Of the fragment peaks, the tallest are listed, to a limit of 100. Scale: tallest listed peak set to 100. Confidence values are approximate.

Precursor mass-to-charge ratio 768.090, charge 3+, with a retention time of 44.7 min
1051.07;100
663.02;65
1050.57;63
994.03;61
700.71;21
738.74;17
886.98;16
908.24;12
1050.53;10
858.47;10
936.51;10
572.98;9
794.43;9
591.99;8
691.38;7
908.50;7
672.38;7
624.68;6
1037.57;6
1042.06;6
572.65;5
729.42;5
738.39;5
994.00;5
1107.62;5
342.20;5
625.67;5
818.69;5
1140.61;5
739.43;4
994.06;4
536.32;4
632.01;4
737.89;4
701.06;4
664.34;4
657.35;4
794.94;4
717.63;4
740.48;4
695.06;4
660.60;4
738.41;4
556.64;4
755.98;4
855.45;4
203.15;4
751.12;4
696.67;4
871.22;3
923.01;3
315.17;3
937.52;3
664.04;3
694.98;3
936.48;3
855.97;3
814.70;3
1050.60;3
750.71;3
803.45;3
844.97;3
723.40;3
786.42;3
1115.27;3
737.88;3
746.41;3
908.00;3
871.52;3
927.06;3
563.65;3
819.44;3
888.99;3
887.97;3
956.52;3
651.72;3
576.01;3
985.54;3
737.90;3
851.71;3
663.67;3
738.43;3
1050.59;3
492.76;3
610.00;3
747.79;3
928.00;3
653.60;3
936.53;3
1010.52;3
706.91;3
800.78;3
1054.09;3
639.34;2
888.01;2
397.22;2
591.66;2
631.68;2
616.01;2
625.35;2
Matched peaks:
ion	m/z
b3	315.17
internal DLL	342.20
b13^2	672.38
b14^2	737.89
b14^2 isotope	738.39
b7	746.41
b15^2	794.43
b16^2	858.47
b17^2	886.98
b18-NH3^2	928.00
b18^2	936.51
y19-H2O^2	985.54
b19^2	994.03
b20-NH3^2	1042.06
b20^2	1050.57
b20^2 isotope	1051.07
y21-NH3^2	1107.62
ID: AKDVKFGADARALMLQGVDLLA, 0.90
PTMs: none; Chemical formula: C102H172N28O30S; Backbone bonds with an ion: 10 of 21; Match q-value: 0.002; Measured neutral mass: 2301.248 Da; Order not shown by the fragments: A1-D3, V4-G7, A8-L13, L21-A22

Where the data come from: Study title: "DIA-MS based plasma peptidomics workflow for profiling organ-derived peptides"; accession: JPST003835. The sample analysed here came from Mus musculus. Experimental condition: material: liver; extract: endogenous peptide extract. Peptides analyzed as is, no protease digest. What were the spectra measured on? timsTOF HT.